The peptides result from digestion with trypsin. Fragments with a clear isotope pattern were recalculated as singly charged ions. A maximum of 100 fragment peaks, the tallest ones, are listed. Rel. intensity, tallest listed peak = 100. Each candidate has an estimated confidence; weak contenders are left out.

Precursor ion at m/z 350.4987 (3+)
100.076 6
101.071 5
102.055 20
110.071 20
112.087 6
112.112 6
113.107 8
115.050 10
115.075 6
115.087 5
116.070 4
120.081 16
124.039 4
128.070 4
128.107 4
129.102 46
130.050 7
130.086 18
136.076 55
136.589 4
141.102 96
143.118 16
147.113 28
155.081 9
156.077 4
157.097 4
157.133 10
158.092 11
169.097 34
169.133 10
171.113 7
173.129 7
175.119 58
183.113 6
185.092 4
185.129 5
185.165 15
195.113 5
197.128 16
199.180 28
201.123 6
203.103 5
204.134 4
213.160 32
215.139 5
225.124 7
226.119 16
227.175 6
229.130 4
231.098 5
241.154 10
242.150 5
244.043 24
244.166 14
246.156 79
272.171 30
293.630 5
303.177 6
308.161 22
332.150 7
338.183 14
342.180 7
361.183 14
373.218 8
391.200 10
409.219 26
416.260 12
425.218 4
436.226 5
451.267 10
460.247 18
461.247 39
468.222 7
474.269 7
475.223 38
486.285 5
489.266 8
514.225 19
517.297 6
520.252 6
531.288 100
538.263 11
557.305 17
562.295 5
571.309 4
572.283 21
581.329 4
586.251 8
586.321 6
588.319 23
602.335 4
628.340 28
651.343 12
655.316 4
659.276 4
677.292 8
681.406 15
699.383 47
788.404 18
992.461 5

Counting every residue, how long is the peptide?
Residue count: 9.

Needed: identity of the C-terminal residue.
R, that is, arginine.

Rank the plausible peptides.
GGM(+15.99)HIEYAR (confidence 99%)

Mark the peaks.
246.156 y2; 175.119 y1; 136.076 immonium Y; 409.219 y3; 110.071 immonium H; 102.055 immonium E; 788.404 y6; 651.343 y5; 538.263 y4; 158.092 y1-NH3; 115.050 b2; 468.222 y7++; 112.087 immonium R-NH3; 520.252 y4-H2O; 436.226 y7-CH4SO++; 992.461 y8; 229.130 y2-NH3

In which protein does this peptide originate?
Uncharacterized protein LOC104216699 isoform X1 (LOC104216699, A0A1U7VAR0, Nicotiana sylvestris), residues 307 to 315; the same sequence is also encoded elsewhere (other genes: 1).

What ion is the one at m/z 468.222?
The ion y7++ gives the peak at m/z 468.222; it corresponds to the last 7 residues (MHIEYAR), charge 2+.